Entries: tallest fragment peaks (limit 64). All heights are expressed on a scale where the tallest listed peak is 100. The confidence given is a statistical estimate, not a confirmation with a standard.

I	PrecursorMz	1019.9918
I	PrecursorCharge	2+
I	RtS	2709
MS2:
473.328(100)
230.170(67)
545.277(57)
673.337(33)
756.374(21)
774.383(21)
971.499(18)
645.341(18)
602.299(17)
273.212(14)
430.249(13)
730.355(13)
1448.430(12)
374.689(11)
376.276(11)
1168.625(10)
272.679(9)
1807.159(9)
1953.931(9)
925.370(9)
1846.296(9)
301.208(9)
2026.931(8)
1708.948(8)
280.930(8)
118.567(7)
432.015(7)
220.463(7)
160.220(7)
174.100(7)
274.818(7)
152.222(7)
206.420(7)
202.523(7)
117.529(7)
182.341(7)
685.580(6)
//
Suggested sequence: [+229.1629]-AEDGATPSPSNET[+79.9663]PK[+229.1629]
Probability correct: 40%
Next best: [+229.1629]-AEDGAT[+79.9663]PSPSNETPK[+229.1629] (35%); [+229.1629]-AEDGATPS[+79.9663]PSNETPK[+229.1629] (20%); [+229.1629]-AEDGATPSPS[+79.9663]NETPK[+229.1629] (10%)
Too few site-determining ions to place the modification firmly.
Organism: Homo sapiens; Precursor neutral mass: 2037.969 Da
Peak annotations (best match):
ion	m/z
y1	376.28
y2	473.33
b1	301.21
b2	430.25
b3	545.28
b4	602.30
b5	673.34
b6	774.38
b6-H2O	756.37
a1	273.21
a5	645.34
cleaved tag	230.17

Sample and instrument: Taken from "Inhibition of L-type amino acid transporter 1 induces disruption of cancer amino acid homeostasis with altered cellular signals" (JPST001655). Sample: Homo sapiens. Recorded for this sample: material: biliary tract cancer cells; strain: KKU-100; time: 30 min; extract: Fe(III)-IMAC phosphopeptide enrichment. Proteins were subjected to digestion with trypsin. The spectra were recorded on Q Exactive.